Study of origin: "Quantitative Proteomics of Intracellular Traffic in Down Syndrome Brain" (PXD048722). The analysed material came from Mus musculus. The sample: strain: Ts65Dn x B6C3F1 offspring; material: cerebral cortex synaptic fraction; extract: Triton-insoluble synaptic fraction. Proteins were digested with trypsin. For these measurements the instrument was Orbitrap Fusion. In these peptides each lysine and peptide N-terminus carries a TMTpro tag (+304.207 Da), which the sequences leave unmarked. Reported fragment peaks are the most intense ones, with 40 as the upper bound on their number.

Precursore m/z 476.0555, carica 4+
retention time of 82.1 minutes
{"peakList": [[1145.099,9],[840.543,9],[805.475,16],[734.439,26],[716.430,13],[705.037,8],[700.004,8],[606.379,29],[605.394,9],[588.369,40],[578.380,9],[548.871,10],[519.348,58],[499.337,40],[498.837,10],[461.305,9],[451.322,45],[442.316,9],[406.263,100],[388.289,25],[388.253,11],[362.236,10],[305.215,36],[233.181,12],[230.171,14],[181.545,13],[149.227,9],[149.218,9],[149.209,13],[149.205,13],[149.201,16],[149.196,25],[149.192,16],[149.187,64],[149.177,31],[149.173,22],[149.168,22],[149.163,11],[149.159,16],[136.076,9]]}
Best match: TISQAVNKK
Match probability: 99%
Modifications: only the fixed ones | Elemental formula: C66[13C]21H152N16[15N]6O23 | Mass error: +0.1 ppm | Intensity explained: 51% | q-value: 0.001 | Observed mass: 1900.193 Da | Order not shown by the fragments: none
Fragment matches:
- b1, 406.263
- b2, 519.348
- y1, 451.322
- b3-H2O, 588.369
- y3(2+), 499.337
- tag ion, 305.215
- b3, 606.379
- b4, 734.439
- b5, 805.475
- b4-H2O, 716.430
- y4(2+), 548.871
- y2(2+), 442.316
- a3, 578.380